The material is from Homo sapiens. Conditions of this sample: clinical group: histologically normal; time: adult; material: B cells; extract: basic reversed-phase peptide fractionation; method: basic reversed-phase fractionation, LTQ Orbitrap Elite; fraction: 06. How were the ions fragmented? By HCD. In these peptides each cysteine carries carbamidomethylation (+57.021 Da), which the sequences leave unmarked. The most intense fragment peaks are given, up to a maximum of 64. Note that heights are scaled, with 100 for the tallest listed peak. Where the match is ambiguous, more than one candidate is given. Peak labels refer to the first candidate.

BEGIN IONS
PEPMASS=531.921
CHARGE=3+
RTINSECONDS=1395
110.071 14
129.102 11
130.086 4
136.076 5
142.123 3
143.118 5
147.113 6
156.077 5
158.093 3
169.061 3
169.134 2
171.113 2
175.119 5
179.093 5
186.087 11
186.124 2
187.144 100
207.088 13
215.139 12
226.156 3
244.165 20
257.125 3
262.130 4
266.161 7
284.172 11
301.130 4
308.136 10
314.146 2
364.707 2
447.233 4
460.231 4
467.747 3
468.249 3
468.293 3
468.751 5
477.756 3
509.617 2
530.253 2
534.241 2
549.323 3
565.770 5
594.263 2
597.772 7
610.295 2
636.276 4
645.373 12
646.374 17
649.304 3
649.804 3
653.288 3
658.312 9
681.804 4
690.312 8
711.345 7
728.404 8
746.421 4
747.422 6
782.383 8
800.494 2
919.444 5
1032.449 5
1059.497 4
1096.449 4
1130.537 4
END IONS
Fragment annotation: y1 at 147.113; y2 at 284.172; y3 at 447.233; y4 at 610.295; y5 at 711.345; y6 at 782.383; y7 at 919.444; y10++ at 597.772; y12++ at 690.312; b2 at 215.139; y1-H2O at 129.102; y1-NH3 at 130.086; y2-H2O at 266.161; y9-CH4SO at 1059.497; y10-CH4SO at 1130.537; y10-CH4SO++ at 565.770; y11-NH3++ at 653.288; y12-CH4SO++ at 658.312; y12-NH3++ at 681.804; a2 at 187.144; a3 at 244.165; internal LG-CO at 143.118; internal GQ-CO at 158.093; internal LG at 171.113; internal GQ at 186.087; internal GQA at 257.125; internal YH at 301.130; internal GQAG at 314.146; Imm-H at 110.071; Imm-Y at 136.076
Possible peptides:
* TLGQAGM[+15.9949]HATYYHK (99%)
Mods: oxidation on M7; Matched intensity: 65%; Bond coverage: 9 of 13; Protein match: Mitochondrial import receptor subunit TOM40 homolog (TOMM40, O96008); Location: 264-277; Protein's organism: Homo sapiens; Residues the ladder does not order: T1-L2, G3-Q4, A5-M7